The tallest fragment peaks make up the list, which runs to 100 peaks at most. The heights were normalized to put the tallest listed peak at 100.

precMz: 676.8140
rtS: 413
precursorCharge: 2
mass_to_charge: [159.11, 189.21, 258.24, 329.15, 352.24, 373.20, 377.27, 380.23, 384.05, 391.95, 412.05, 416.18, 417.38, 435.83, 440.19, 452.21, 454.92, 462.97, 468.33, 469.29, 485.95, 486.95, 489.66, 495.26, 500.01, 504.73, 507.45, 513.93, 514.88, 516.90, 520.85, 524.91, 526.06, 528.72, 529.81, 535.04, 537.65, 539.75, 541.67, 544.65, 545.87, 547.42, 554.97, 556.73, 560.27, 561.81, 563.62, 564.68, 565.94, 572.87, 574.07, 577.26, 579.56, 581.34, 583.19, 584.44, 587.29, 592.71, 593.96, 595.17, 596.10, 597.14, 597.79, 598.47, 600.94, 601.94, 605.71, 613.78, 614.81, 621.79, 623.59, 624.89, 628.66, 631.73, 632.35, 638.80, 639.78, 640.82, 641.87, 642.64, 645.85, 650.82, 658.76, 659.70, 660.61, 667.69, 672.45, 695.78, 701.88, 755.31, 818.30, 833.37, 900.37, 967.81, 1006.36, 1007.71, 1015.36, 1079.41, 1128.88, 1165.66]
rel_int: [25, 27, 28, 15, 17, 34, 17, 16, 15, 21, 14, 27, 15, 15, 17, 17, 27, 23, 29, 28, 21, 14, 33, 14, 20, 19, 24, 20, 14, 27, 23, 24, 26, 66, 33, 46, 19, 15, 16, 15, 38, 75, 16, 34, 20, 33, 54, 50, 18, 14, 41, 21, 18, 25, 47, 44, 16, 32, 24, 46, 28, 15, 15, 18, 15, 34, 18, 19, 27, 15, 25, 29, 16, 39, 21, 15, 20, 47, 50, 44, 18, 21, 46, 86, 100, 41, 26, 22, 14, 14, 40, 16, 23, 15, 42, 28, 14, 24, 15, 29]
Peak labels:
y3 +PEK 373.20
y8 818.30
y10 +ST 1006.36
y12 2+ +SA 583.19
b2 +TS 189.21
b6 535.04
b4-H2O 329.15
b5-H2O 416.18
precursor-H2O 2+ 667.69
Potential peptides: {"TSSASTASGETPEK": "fairly high"}
Elemental formula: C53H89N15O26
Monoisotopic mass: 1351.6103 Da
Mass error: +2.3 ppm
Matched intensity: 12%
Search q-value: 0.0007
From protein: AP2 domain transcription factor AP2XII-1 (AP2XII1, S8EQW3)
Residues: 2146-2159
Organism: Toxoplasma gondii

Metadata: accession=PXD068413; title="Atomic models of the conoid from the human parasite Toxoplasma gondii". The biological material was derived from Toxoplasma gondii. The digest was prepared with trypsin. The experiment used Orbitrap Eclipse as its mass spectrometer. Low-resolution MS/MS; allow 0.5 m/z on fragment masses.